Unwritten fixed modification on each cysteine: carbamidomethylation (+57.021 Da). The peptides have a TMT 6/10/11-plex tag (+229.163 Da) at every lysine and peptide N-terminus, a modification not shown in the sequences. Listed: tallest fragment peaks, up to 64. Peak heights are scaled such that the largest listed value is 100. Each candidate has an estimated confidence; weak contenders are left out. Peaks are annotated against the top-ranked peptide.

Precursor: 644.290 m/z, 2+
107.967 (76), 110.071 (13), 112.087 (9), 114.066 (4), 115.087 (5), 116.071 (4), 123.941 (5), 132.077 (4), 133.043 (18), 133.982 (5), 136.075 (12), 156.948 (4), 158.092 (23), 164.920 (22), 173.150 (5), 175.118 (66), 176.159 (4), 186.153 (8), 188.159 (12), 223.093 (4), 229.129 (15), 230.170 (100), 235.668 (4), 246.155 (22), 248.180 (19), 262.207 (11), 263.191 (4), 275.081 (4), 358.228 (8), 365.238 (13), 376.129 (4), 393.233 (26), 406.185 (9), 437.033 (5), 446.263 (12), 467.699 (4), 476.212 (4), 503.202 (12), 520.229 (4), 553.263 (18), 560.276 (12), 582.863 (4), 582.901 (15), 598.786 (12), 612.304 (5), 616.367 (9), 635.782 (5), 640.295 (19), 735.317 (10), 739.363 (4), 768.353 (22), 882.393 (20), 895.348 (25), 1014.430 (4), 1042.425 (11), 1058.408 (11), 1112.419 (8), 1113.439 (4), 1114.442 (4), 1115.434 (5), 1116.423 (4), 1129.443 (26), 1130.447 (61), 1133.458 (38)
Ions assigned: 112.09 = immonium R-NH3, 133.04 = immonium C(cam), 136.08 = immonium Y, 158.09 = y1-NH3, 175.12 = y1, 229.13 = y2-NH3, 230.17 = intact tag, 246.16 = y2, 365.24 = a1, 376.13 = int(CSQ), 393.23 = b1, 406.19 = y3, 503.20 = y4-NH3, 520.23 = y4, 553.26 = b2, 612.30 = a3, 635.78 = prec-NH3^2, 640.30 = b3, 735.32 = y6, 768.35 = b4, 882.39 = b5, 895.35 = y7, 1014.43 = a6, 1042.43 = b6
Rank 1: YCSQNCAR (prob. 0.99)
Theoretical neutral mass: 1286.5699 Da | Explained intensity: 50% | Backbone bonds with an ion: 7 of 7 | Species: Mus musculus | Measured neutral mass: 1286.565 Da | Residues the ladder does not order: none

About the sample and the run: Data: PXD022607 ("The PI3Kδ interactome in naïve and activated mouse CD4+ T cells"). Species sampled: Mus musculus. Sample conditions: material: CD4+ T cell blasts; extract: streptavidin affinity purification; mixed: p110δ-AviTag vs control pull-down, unstimulated vs TCR-stimulated. Digestion was done with trypsin. MS2 spectra: HCD, acquired on Q Exactive Plus.